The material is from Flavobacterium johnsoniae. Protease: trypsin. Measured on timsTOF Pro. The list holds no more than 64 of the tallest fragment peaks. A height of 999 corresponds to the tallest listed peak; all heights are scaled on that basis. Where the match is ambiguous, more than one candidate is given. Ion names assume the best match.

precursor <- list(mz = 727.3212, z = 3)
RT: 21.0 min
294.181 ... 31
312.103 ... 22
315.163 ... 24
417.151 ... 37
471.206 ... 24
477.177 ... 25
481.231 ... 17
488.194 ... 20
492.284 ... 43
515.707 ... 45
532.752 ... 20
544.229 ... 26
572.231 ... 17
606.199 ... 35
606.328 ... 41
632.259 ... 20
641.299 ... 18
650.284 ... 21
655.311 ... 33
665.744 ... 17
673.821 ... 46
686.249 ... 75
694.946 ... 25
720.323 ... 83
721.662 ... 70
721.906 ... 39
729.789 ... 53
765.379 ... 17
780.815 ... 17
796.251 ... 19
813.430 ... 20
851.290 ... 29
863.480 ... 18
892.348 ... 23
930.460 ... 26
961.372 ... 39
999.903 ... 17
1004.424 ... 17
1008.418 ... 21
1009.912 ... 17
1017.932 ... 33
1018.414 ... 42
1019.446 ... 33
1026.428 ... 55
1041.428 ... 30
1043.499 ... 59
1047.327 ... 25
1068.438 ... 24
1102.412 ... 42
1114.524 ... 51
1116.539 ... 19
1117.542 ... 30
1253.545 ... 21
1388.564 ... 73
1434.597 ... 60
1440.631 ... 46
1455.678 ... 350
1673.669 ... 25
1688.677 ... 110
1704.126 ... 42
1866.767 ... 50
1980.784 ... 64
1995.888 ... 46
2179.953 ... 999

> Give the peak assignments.
2179.953 prec+; 1688.677 b17+; 1388.564 b15+; 1980.784 y19+; 1043.499 y9+; 1026.428 y20++; 1114.524 y10+; 492.284 y4+; 606.328 y5+; 961.372 b10-H2O+; 1017.932 y20-NH3++; 294.181 y2+; 544.229 b5-H2O+; 315.163 b3+; 892.348 b9+; 1008.418 b20-H2O++

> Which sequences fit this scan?
KADC(cam)SSADGSSAGGHWNPTFK
Certainty: firm, 99%

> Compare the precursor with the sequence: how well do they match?
The mass error is +1.3 ppm, as the calculated m/z is 727.3202.

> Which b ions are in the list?
b3, b9, b15 and b17.